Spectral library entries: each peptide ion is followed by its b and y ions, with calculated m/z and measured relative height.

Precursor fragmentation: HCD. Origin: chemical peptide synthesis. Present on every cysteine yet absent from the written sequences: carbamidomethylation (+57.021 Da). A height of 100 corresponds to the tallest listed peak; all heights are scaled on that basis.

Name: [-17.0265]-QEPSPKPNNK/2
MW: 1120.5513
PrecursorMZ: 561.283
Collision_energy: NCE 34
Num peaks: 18
147.113 19 y1
241.082 15 b2
261.156 18 y2
338.135 14 b3
349.203 32 y6++
375.199 5 y3
392.719 14 y7++
425.167 10 b4
441.246 93 y8++
472.251 100 y4
600.346 13 y5
650.314 2 b6
697.399 86 y6
747.367 2 b7
784.431 25 y7
861.410 10 b8
881.484 17 y8
975.453 8 b9

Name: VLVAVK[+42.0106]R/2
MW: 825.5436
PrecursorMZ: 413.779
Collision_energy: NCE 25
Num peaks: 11
175.119 3 y1
213.160 43 b2
307.703 11 y5++
312.228 6 b3
345.224 3 y2
364.245 2 y6++
383.265 2 b4
444.293 14 y3
515.330 44 y4
614.398 100 y5
727.482 10 y6

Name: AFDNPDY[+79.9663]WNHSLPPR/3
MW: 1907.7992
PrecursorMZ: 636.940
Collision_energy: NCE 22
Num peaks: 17
175.119 1 y1
219.113 22 b2
334.140 14 b3
353.703 2 y6++
369.224 13 y3
410.725 1 y7++
448.183 17 b4
482.309 1 y4
503.764 4 y8++
569.341 2 y5
625.279 9 y9++
670.740 1 b10++
682.793 6 y10++
731.319 100 y11++
788.341 29 y12++
845.854 72 y13++
919.388 2 y14++

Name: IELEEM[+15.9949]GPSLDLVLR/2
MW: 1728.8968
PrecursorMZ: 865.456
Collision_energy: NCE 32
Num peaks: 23
175.119 15 y1
243.134 98 b2
288.203 18 y2
356.218 20 b3
387.271 12 y3
456.779 5 y8++
485.261 7 b4
500.355 26 y4
558.808 5 y10++
614.303 4 b5
615.382 23 y5
623.329 2 y11++
728.466 10 y6
744.392 3 y13++
761.339 3 b6
815.499 8 y7
818.360 1 b7
912.551 56 y8
969.573 100 y9
1116.608 30 y10
1245.651 25 y11
1374.693 13 y12
1487.777 6 y13

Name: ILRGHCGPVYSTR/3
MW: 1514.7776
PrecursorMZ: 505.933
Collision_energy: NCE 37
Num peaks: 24
175.119 20 y1
227.175 1 b2
276.167 4 y2
289.182 18 b5++
361.695 12 y6++
363.199 26 y3
369.197 11 b6++
383.277 7 b3
397.708 34 b7++
440.298 7 b4
446.235 4 b8++
495.769 5 b9++
526.262 100 y4
567.261 3 y10++
577.357 72 b5
625.330 42 y5
645.312 12 y11++
701.854 20 y12++
722.383 63 y6
737.388 6 b6
779.405 51 y7
794.409 33 b7
939.435 15 y8
1133.516 2 y10

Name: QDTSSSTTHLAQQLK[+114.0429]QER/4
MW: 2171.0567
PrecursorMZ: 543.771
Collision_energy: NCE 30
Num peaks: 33
175.119 19 y1
244.093 16 b2
304.162 20 y2
337.683 14 y4++
345.140 3 b3
394.225 11 y5++
432.220 68 y3
455.585 3 y10+++
458.254 3 y6++
489.267 2 y11+++
522.283 5 y7++
551.960 15 y13+++
557.802 6 y8++
565.260 9 b11++
580.971 29 y14+++
609.982 18 y15+++
614.344 9 y9++
629.289 12 b12++
643.664 4 y16+++
674.358 100 y4
682.873 20 y10++
693.318 3 b13++
733.397 9 y11++
749.860 9 b14++
783.921 13 y12++
787.442 36 y5
827.437 27 y13++
870.953 27 y14++
914.469 18 y15++
915.501 17 y6
1043.559 4 y7
1114.596 6 y8
1227.680 2 y9

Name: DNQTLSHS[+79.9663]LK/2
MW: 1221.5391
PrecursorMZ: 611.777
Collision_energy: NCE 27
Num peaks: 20
147.113 18 y1
230.077 25 b2
260.197 12 y2
326.147 1 y5++
358.136 21 b3
427.195 12 y3
433.213 2 y7++
459.183 21 b4
497.242 13 y8++
554.263 100 y9++
564.254 6 y4
572.267 9 b5
651.286 44 y5
659.299 2 b6
764.370 28 y6
796.358 4 b7
865.418 53 y7
963.357 5 b8
993.477 2 y8
1076.441 2 b9